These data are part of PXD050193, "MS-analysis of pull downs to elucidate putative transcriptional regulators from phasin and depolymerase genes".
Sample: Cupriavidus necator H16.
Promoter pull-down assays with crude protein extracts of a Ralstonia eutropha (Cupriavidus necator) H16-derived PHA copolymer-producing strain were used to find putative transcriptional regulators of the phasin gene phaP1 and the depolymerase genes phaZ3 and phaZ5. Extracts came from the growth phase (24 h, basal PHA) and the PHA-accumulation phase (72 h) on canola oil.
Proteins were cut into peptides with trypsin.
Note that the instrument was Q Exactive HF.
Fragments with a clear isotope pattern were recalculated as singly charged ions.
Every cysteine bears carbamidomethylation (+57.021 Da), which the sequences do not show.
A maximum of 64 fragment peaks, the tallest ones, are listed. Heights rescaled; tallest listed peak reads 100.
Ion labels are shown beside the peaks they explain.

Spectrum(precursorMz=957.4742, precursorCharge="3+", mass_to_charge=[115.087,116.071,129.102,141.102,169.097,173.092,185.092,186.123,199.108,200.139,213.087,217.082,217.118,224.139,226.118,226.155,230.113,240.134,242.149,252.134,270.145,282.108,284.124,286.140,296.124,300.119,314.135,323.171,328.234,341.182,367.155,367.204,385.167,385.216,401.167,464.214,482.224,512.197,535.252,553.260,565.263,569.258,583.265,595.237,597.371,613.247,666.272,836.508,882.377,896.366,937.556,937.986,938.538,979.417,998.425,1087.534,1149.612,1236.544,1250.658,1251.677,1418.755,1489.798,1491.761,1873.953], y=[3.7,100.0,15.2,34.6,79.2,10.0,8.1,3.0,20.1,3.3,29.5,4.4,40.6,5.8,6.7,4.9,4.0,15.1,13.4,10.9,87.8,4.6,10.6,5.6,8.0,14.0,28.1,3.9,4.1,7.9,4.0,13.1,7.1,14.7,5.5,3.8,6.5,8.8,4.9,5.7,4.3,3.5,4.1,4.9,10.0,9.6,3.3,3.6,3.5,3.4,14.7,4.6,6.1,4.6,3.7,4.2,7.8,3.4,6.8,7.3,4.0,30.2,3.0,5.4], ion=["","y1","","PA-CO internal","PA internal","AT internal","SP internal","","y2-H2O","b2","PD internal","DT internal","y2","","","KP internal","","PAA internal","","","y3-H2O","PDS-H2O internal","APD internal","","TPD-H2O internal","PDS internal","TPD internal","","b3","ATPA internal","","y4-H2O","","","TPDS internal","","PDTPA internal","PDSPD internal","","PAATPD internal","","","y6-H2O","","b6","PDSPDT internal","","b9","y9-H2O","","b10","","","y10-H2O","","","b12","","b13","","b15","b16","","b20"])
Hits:
1. KAKPATPAATPDTPAAPDATPDSPDTPATP | probable
Mass error: +0.9 ppm; Share of listed intensity explained: 81%; Protein: Activator of osmoprotectant transporter (H16_B0976, Q0K2K7); Protein positions: 158-187; Precursor neutral mass: 2869.401 Da; Order not fixed by the main ion series: K1-A2, P4-T6, P7-A9, P11-D12, P14-A15, P17-T20, P21-A28